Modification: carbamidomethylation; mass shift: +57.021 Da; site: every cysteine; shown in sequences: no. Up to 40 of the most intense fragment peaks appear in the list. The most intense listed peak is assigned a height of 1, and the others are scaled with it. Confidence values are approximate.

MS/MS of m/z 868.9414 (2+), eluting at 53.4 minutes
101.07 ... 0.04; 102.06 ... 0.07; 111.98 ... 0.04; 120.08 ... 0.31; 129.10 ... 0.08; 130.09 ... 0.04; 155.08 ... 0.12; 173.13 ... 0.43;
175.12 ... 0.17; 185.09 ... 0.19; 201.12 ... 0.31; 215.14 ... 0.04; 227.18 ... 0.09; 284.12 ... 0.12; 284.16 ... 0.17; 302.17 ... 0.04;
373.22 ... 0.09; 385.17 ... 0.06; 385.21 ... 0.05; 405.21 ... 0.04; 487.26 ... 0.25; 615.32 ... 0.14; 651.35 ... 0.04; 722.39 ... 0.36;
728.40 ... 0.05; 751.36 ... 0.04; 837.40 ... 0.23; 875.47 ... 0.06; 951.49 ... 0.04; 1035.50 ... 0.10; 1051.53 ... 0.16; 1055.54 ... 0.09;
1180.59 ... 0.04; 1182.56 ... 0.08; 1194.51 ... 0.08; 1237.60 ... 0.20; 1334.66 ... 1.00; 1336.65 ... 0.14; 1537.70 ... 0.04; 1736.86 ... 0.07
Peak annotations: imm. E = 102.06; imm. F = 120.08; internal PG = 155.08; a2+ = 173.13; y1+ = 175.12; b2+ = 201.12; internal TI = 215.14; internal PGE = 284.12; b3-H2O+ = 284.16; b3+ = 302.17; b4-H2O+ = 385.21; y3+ = 405.21; y5+ = 651.35; y6+ = 722.39; y7+ = 837.40; y10+ = 1180.59; y11+ = 1237.60; y12+ = 1334.66; parent+ = 1736.86
Best hit: TVTTPGETIDAFVTER, almost certain, 99%
PTMs: none
Formula: C75H121N19O28
Monoisotopic mass: 1735.8628 Da
Error: +3.1 ppm
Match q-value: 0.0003
Observed mass: 1735.868 Da
Apparently also in the isolation window: IEEVAHAEEEGVEFCFLQNPTR/3 at m/z 868.74, with y3+ = 373.22; y4+ = 487.26; y5+ = 615.32; y6+ = 728.40

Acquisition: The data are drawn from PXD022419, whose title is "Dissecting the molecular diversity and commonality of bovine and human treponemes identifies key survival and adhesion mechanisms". The sample: organism: Treponema pedis; material: cell pellet. The proteins had been digested by trypsin. Instrument = Q Exactive.